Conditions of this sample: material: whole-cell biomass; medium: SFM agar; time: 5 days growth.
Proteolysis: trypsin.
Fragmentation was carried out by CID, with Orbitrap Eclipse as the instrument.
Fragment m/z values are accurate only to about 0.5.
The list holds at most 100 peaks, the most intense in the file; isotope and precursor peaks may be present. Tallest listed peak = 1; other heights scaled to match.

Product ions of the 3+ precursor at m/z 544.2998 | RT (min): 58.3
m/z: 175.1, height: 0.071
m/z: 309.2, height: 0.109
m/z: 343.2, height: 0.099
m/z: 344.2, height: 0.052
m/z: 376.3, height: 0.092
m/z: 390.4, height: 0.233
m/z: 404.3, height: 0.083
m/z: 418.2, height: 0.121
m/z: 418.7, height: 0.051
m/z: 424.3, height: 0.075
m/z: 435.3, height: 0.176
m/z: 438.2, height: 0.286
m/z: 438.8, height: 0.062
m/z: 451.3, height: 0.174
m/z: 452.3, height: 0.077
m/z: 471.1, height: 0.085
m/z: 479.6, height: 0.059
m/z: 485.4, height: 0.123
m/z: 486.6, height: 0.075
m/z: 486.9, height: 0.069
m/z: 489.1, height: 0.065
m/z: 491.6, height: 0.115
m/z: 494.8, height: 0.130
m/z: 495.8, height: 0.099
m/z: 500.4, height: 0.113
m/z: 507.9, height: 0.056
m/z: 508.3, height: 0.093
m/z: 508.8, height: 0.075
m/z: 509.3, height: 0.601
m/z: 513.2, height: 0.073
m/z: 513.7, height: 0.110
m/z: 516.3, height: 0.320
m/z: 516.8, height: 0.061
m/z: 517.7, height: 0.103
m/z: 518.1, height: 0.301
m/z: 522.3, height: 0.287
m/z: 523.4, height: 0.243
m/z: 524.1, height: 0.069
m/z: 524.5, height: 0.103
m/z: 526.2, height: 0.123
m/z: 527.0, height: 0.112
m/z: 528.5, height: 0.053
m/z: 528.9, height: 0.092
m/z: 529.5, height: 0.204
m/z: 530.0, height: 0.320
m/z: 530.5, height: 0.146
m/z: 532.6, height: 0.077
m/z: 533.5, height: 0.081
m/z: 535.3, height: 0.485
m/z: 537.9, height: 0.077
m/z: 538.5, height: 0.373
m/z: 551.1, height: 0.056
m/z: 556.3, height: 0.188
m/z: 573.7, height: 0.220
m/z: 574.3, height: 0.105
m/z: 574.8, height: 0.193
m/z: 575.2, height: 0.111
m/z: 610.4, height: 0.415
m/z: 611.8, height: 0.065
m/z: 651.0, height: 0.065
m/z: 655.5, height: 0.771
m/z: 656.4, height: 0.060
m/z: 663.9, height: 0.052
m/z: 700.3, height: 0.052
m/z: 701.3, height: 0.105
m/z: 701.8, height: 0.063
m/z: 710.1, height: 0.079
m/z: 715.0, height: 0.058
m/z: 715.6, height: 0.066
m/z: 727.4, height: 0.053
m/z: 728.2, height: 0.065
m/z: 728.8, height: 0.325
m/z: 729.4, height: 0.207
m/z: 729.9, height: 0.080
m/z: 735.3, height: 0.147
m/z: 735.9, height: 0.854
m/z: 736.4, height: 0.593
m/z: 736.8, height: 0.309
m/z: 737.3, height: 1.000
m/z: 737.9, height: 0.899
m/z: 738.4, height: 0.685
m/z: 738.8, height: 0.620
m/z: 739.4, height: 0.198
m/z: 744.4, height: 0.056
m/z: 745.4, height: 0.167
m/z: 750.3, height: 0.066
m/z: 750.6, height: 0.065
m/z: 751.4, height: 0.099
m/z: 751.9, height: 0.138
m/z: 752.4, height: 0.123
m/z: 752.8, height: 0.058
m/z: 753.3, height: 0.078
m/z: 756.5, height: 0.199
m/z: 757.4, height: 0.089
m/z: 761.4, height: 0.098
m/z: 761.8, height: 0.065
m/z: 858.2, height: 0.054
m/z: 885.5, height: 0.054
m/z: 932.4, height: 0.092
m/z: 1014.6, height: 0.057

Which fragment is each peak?
b9++ or y5 655.5
b10++ 728.8
b5++ 438.2
b8++ 573.7
b7-H2O++ 529.5
y6 756.5
y4 556.3
y3 485.4
b3++ 309.2
a1 376.3
y6 iso1 757.4
b1 404.3
y1 175.1
y8 1014.6
y8++ 507.9
y7 885.5

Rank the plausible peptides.
(tmtpro)-VGREETVAYFR [99%]